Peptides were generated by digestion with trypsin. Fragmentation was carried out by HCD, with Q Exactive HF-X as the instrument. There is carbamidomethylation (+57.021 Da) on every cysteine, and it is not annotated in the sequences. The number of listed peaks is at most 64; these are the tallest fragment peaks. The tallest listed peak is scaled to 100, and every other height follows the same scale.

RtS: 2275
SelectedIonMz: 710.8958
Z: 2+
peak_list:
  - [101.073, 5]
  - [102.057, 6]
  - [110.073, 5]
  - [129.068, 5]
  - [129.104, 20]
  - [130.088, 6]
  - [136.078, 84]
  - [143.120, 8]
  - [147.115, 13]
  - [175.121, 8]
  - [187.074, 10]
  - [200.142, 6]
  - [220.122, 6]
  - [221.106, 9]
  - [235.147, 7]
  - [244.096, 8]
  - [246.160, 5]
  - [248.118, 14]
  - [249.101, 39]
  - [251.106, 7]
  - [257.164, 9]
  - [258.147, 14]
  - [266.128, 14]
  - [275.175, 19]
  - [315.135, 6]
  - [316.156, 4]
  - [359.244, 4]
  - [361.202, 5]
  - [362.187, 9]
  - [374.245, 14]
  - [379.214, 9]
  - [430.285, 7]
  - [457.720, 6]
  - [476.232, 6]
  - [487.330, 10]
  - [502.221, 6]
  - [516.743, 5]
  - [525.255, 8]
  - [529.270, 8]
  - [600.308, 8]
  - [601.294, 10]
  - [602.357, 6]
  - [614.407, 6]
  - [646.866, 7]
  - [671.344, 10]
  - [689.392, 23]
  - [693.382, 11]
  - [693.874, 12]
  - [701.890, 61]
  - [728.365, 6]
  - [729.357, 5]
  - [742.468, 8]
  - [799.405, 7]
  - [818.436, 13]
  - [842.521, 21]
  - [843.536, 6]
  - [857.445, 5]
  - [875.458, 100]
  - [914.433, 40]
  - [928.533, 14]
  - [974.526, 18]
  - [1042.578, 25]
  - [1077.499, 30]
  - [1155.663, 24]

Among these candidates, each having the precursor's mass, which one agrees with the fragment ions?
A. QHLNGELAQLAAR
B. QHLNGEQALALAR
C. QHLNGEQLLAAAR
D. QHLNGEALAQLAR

(B)
Matched b and y ion counts: 10 for A, 12 for B, 10 for C and 10 for D.

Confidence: 0.99
What each peak is:
101.073 → a1
102.057 → imm(E)
110.073 → imm(H)
175.121 → y1
246.160 → y2
248.118 → b2-H2O
249.101 → b2-NH3
266.128 → b2
315.135 → internal GEQ
359.244 → y3
361.202 → b3-H2O
362.187 → b3-NH3
379.214 → b3
430.285 → y4
476.232 → b4-NH3
614.407 → y6
646.866 → y12^2
701.890 → p-H2O^2
742.468 → y7
928.533 → y9
1042.578 → y10
1155.663 → y11